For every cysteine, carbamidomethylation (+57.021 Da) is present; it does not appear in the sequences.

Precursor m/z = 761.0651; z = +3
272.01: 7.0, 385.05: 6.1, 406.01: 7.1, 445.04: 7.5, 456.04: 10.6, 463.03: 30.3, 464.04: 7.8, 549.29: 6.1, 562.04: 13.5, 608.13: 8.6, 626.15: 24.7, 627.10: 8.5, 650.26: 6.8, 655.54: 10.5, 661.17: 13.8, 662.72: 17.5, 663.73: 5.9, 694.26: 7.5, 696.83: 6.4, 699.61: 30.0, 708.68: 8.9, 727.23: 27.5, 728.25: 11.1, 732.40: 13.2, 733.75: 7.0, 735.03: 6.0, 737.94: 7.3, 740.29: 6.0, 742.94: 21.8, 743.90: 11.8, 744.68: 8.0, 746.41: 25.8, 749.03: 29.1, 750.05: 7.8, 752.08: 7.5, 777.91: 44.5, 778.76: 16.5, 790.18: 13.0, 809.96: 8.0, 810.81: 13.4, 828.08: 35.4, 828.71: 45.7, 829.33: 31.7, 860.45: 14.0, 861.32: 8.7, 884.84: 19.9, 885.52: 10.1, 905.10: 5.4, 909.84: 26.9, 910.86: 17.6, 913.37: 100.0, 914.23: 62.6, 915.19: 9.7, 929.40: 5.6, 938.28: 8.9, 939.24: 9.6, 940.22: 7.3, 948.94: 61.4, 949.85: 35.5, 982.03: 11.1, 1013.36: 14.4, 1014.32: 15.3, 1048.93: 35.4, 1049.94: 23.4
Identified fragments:
y_4	406.01
y_5 +G	463.03
y_6 +V	562.04
y_7 +V	661.17
y_8 +E	790.18
y_11 2+ +HAV	549.29
y_13 2+ +NI	662.72
y_15 2+ +TE	777.91
y_16 2+ +T	828.71
y_17 2+ +L	884.84
y_18 2+ +G	913.37
y_19 2+ +A	948.94
y_20 2+ +E	1013.36
y_21 2+ +A	1048.93
y_21 3+	699.61
b_4	385.05
b_5 +A	456.04
b_7 +GL	626.15
b_14 2+	696.83
b_15 2+ +V	746.41
b_16 2+ +E	810.81
b_17 2+ +V	860.45
b_18 2+ +V	909.84
b_19 2+ +G	938.28
b_20 2+ +S	982.03
b_7-H2O	608.13
b_10-H2O	939.24
b_8 or y_14 2+	727.23
y_5 13C	464.04
b_7 13C	627.10
b_10-H2O 13C	940.22
First choice: ALAEAGLTTENIHAVEVVGSGSR
Confidence in the match: 0.99
Modified residues: none | Chemical formula: C96H161N29O35 | Calculated mass: 2280.1710 Da | Bond coverage: 16 of 22 | Neutral mass: 2280.173 Da

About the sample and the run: Protein digestion was performed with trypsin. Fragmentation: CID. Fragment tolerance: 0.5 m/z.